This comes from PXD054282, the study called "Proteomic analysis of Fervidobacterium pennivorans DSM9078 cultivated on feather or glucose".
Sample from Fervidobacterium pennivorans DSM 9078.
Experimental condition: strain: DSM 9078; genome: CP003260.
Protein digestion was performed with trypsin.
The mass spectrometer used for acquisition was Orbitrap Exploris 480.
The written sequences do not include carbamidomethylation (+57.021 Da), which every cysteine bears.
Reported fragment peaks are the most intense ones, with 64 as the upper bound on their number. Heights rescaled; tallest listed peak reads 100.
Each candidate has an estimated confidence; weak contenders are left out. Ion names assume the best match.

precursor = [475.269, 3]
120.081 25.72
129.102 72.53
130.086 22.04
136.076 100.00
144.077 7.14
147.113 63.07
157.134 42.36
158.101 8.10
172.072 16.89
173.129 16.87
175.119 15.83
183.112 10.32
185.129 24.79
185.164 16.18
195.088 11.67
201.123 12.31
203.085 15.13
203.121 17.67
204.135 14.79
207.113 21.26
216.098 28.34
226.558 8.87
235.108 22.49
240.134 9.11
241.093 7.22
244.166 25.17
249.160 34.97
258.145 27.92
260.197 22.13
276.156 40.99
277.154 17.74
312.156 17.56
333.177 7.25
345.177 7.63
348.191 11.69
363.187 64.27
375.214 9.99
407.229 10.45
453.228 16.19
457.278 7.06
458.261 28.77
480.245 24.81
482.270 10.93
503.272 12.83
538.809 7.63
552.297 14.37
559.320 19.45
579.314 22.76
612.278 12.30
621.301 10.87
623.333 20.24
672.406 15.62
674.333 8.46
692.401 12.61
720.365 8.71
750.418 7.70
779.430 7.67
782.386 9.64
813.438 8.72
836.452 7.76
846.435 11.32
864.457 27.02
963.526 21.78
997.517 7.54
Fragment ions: 147.113 y(1)+; 244.166 y(2)+; 407.229 y(3)+; 750.418 y(6)+; 864.457 y(7)+; 963.526 y(8)+; 482.270 y(8)++; 538.809 y(9)++; 185.129 b(2)+; 348.191 b(3)+; 129.102 y(1)-H2O+; 130.086 y(1)-NH3+; 157.134 a(2)+; 136.076 immonium Y
Best hit: IAYLVNNTKYPK
P(correct): 0.99
Mods: none
Chemical formula: C67H106N16O18
Monoisotopic mass: 1422.7871 Da
Matched intensity: 35%
Bond coverage: 8 of 11
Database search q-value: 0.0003
From protein: Periplasmic component of amino acid ABC-type transporter/signal transduction system (Ferpe_1881, H9UEI7)
Taxon: Fervidobacterium pennivorans
Observed mass: 1422.785 Da
Stretches of unproven order: I1-A2, N7-K9
Likely co-fragmented peptide: NGSLVFEGK (2+, m/z 475.75): 172.072 b(2)+; 204.135 y(2)+; 333.177 y(3)+; 480.245 y(4)+; 579.314 y(5)+; 692.401 y(6)+; 779.430 y(7)+; 836.452 y(8)+